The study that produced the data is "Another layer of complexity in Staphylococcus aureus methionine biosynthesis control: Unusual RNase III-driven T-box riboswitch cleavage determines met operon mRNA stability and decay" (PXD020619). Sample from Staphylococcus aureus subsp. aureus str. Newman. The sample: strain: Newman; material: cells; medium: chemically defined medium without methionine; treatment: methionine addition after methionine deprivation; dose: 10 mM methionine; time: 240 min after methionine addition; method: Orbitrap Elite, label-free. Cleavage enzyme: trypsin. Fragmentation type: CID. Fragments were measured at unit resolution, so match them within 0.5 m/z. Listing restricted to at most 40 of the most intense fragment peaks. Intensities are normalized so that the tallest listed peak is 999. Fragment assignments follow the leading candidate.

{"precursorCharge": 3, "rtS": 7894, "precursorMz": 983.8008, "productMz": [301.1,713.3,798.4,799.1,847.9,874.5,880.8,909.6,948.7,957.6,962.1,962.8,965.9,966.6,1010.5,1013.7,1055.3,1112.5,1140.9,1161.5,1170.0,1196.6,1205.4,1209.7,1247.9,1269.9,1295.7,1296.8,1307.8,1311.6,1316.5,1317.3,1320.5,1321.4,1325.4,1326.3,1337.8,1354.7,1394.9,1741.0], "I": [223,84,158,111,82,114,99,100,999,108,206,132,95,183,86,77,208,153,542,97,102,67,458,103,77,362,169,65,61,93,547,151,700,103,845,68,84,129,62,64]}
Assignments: -
Peptide call: no confident match